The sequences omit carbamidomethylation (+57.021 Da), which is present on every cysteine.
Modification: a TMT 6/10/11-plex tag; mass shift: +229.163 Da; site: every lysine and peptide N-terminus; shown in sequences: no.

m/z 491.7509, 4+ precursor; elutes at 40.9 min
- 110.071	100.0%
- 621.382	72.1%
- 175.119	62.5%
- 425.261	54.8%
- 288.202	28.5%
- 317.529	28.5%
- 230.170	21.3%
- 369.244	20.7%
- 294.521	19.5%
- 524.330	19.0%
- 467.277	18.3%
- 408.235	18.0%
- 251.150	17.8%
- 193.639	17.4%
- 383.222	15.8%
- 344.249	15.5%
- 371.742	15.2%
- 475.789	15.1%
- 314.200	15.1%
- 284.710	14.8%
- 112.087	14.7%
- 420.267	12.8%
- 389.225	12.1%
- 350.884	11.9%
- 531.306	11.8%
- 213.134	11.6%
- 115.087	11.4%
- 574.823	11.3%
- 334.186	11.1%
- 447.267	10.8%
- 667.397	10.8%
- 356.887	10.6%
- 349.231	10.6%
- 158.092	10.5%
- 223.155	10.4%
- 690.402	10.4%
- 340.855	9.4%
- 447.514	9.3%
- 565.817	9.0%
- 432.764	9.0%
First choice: RPIERS(+79.97)QS(+79.97)PVHLR - 0.99
Mods: phosphorylation on S6 and phosphorylation on S8
Chemical formula: C75[13C]4H137N26[15N]O27P2
Precursor mass error: -0.6 ppm
Explained intensity: 65%
Observed mass: 1962.974 Da
Peak assignments:
- imm. H, 110.071
- y5, 621.382
- y1, 175.119
- y3, 425.261
- y2, 288.202
- intact tag, 230.170
- b5^3, 294.521
- y4, 524.330
- y3-NH3, 408.235
- internal-HL, 251.150
- b1^2, 193.639
- b6-H3PO4^2, 475.789
- imm. R-NH3, 112.087
- y3^2, 213.134
- internal-PVH, 334.186
- y1-NH3, 158.092
- internal-HL-CO, 223.155
- y6-H3PO4, 690.402
- b5-NH3^2, 432.764

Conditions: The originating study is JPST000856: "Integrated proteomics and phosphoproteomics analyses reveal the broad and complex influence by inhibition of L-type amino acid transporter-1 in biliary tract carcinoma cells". Sample origin: Homo sapiens. Digestion enzyme: trypsin. The spectra were recorded on Q Exactive.